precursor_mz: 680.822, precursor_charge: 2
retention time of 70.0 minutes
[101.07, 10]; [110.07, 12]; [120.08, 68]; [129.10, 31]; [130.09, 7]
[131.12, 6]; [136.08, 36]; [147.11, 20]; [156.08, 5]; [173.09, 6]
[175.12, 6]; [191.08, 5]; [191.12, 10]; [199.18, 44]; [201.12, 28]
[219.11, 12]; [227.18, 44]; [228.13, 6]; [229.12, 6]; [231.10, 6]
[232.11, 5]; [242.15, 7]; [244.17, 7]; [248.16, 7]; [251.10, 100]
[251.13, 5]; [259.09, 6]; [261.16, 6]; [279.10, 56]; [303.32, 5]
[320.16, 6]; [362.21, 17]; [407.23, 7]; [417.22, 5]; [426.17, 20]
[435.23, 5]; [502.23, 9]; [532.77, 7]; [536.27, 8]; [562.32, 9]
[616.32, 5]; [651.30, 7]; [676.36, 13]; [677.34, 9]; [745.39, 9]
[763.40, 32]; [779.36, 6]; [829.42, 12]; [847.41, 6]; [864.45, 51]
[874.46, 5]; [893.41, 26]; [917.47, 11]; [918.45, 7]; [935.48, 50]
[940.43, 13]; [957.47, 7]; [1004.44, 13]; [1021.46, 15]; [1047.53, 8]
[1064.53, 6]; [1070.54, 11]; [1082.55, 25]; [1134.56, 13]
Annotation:
y1: 147.11
y2: 248.16
y3: 362.21
y5: 562.32
y6: 676.36
y7: 763.40
y8: 864.45
y9: 935.48
y10: 1082.55
b2: 279.10
b3: 426.17
y1-H2O: 129.10
y1-NH3: 130.09
y7-H2O: 745.39
y8-NH3: 847.41
y9-H2O: 917.47
y9-NH3: 918.45
y10-H2O: 1064.53
y10-H2O²⁺: 532.77
a2: 251.10
internal AT: 173.09
internal FA-CO: 191.12
internal SL: 201.12
internal FA: 219.11
internal LN: 228.13
internal FAT: 320.16
immonium F: 120.08
immonium Y: 136.08
Peptide: DYFATSNSLNTK
Assignment confidence: 99%
Molecular formula: C59H89N15O22
Share of listed intensity explained: 64%
Cleavages seen: 9 of 11
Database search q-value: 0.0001
Residues the ladder does not order: D1-Y2, S8-L9

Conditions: Protein digestion was performed with trypsin. For these spectra the fragmentation method was HCD.